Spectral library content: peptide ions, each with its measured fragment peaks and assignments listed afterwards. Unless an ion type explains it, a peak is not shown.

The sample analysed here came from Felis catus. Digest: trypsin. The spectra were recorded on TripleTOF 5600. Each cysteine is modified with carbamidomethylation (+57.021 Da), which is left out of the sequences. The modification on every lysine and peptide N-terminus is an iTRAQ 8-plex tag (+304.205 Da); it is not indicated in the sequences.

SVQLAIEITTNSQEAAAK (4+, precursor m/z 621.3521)
102.055[97] Imm-E, 305.212[396] cleaved tag, 392.245[259] b1, 451.314[999] y1, 491.305[198] b2,
522.353[350] y2, 593.397[140] y3, 619.368[811] b3, 664.437[111] y4, 732.468[126] b4,
803.496[216] b5, 1045.614[117] b7
Assignment confidence: 99%